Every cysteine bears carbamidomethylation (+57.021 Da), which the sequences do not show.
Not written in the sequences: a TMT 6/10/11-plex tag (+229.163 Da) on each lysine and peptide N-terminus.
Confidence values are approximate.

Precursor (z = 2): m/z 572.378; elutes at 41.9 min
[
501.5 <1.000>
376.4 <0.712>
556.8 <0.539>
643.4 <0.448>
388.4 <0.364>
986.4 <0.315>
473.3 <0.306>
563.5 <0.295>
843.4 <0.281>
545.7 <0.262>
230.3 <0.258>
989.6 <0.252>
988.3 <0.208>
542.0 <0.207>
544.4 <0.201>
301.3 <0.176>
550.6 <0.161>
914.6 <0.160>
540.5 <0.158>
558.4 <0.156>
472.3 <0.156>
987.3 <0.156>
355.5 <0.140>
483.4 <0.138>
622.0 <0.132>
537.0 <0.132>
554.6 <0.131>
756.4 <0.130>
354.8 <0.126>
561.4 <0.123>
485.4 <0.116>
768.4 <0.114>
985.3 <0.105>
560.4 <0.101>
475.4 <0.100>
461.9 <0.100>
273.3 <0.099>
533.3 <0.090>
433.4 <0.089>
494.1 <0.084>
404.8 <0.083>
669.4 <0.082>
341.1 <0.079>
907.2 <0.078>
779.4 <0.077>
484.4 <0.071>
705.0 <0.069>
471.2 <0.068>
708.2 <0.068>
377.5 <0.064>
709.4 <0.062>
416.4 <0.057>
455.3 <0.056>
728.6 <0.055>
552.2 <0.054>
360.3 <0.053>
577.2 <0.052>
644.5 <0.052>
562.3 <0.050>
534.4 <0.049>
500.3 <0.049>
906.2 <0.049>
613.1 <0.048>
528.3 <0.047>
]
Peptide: ASLAPVK (highly likely)
PTMs: only the fixed ones; Bonds covered: 5 of 6; Protein: LisH domain-containing protein ARMC9 (ARMC9, Q7Z3E5); Location: 300-306; Species: Homo sapiens; Observed mass: 1142.741 Da; Residues whose order the peaks leave open: A4-P5
Fragment ions: 273.3 = a1; 301.3 = b1; 360.3 = a2; 376.4 = y1; 377.5 = y1 isotope; 388.4 = b2; 473.3 = a3; 475.4 = y2; 483.4 = b3-18; 501.5 = b3; 554.6 = y3-18 or b4-18; 563.5 = p-18^2+; 643.4 = y4; 644.5 = y4 isotope; 669.4 = b5; 756.4 = y5; 843.4 = y6

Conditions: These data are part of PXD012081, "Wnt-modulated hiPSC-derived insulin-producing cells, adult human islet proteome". The sample originates from Homo sapiens. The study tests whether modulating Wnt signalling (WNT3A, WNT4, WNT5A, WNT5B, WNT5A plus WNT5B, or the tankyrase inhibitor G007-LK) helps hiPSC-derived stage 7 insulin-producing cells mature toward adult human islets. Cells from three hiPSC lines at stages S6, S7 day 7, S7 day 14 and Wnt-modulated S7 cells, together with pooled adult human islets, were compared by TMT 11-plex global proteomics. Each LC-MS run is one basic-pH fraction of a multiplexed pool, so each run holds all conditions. Cells and islets lysed, FASP digestion, TMT 11-plex labelling, offline basic pH reversed-phase fractionation into 12 fractions; nanoLC (Accucore C18, 2.5 h gradient) on Orbitrap Fusion with multi-notch SPS-MS3 quantification. Sample conditions: run type: fraction series; material: hiPSC-derived pancreatic endocrine cells and adult pancreatic islets (mixed in TMT pool); extract: basic pH reversed-phase peptide fraction. Digestion enzyme: trypsin. MS2 spectra: CID, acquired on Orbitrap Fusion. Fragment masses are of low resolution, good to about 0.5 m/z.